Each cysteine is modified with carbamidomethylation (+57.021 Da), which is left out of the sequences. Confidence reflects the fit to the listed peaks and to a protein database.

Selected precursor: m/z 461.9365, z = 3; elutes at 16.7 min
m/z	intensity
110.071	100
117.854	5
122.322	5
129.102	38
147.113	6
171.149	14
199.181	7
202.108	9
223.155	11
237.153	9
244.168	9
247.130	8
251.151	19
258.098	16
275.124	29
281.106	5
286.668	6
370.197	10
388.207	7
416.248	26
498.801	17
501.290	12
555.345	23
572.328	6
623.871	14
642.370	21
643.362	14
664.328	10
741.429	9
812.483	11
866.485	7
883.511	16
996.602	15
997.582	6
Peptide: HHLLAAVNRQPK - 99%
Elemental formula: C61H102N22O15; Calculated mass: 1382.7895 Da; Error: -1.3 ppm; Share of listed intensity explained: 81%; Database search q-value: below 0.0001; From protein: Tetratricopeptide repeat protein 9C (Ttc9c, Q810A3); Position in protein: 129-140; Taxon: Mus musculus
Ions assigned:
| m/z | ion |
|---|---|
| 147.113 | y1+ |
| 244.168 | y2+ |
| 642.370 | y5+ |
| 741.429 | y6+ |
| 812.483 | y7+ |
| 883.511 | y8+ |
| 996.602 | y9+ |
| 498.801 | y9++ |
| 555.345 | y10++ |
| 623.871 | y11++ |
| 416.248 | y11+++ |
| 275.124 | b2+ |
| 388.207 | b3+ |
| 501.290 | b4+ |
| 251.151 | b4++ |
| 572.328 | b5+ |
| 286.668 | b5++ |
| 643.362 | b6+ |
| 129.102 | y1-H2O+ |
| 866.485 | y8-NH3+ |
| 370.197 | b3-H2O+ |
| 247.130 | a2+ |
| 110.071 | H immonium |

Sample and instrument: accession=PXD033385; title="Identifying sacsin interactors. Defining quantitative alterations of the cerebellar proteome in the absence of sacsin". Species in the dataset: Homo sapiens and Mus musculus. Conditions of this sample: strain: C57BL/6; material: cerebellum; genotype: wild type; extract: whole tissue lysate (8 M urea); method: Orbitrap Exploris 480. Protease: trypsin. The experiment used HCD for fragmentation.